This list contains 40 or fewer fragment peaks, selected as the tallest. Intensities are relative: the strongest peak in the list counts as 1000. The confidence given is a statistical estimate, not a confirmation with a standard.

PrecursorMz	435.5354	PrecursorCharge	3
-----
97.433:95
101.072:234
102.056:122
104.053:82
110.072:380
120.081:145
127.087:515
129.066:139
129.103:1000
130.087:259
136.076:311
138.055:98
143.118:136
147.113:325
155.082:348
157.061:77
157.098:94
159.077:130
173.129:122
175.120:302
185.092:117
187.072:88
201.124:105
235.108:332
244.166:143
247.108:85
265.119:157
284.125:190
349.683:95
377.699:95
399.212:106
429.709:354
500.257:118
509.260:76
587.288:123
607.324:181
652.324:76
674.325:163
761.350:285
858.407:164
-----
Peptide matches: {"GPEYPSSSTSHR": 0.99}
Modifications: none
Calculated monoisotopic mass: 1303.5793 Da
Explained intensity: 46%
Bonds covered: 9 of 11
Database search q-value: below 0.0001
Protein match: ADP-ribosylation factor-binding protein GGA3 (Gga3, Q8BMI3)
Organism: Mus musculus
Precursor neutral mass: 1303.584 Da
Residues whose order the peaks leave open: G1-P2, S10-H11
Identified fragments:
- imm. E, 102.056
- imm. H, 110.072
- a2, 127.087
- imm. Y, 136.076
- b2, 155.082
- int. PS-CO, 157.098
- y1, 175.120
- int. PS, 185.092
- b3, 284.125
- y3, 399.212
- y8²⁺, 429.709
- y4, 500.257
- y5, 587.288
- y6, 674.325
- y7, 761.350
- y8, 858.407

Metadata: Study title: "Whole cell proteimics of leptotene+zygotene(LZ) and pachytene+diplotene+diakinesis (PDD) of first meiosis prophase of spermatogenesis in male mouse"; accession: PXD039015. The biological material was derived from Mus musculus. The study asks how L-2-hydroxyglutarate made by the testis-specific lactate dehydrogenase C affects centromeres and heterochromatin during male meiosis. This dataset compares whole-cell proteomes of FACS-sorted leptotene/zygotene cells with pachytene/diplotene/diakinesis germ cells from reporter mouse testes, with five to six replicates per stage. Digest: trypsin. The measurements used Q Exactive Plus as the mass spectrometer and HCD for fragmentation.